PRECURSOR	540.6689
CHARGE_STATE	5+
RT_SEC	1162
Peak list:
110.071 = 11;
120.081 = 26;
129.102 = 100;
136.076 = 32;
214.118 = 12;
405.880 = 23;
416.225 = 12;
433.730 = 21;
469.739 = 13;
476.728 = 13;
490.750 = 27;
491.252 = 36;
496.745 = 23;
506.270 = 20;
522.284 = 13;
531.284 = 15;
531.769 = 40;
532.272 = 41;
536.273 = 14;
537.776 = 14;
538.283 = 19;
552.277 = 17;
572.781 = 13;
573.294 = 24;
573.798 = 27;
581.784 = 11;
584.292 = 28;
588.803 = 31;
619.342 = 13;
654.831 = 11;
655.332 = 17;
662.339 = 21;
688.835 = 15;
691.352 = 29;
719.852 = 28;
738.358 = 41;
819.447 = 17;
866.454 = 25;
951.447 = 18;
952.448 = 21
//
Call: EAHAPRDKDAAVDFDEIKGQPYAR 90%
PTMs: none; Formula: C117H179N35O39; Precursor mass error: -0.7 ppm; Matched intensity: 30%; Backbone bonds with an ion: 9 of 23; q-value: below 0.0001; Source protein: Mg chelatase, subunit ChlI (Amuc_0788, B2UQ87); Residues: 182-205; Observed mass: 2698.308 Da
Fragment ions:
- immonium H, 110.07
- immonium F, 120.08
- immonium Y, 136.08
- y4, 506.27
- y9-H2O(2+), 522.28
- y9(2+), 531.28
- b11-H2O(2+), 572.78
- b11(2+), 581.78
- y10(2+), 588.80
- b6, 662.34
- b13(2+), 688.84
- y6, 691.35
- y12(2+), 719.85
- y7, 819.45

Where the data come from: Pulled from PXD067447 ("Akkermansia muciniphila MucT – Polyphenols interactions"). Sample source (organism): Akkermansia muciniphila ATCC BAA-835. The sample: strain: MucT (ATCC BAA-835); material: cells; medium: basal medium; treatment: vehicle control; time: 21 h. The digesting enzyme was trypsin. These are HCD spectra acquired on Orbitrap Exploris 480.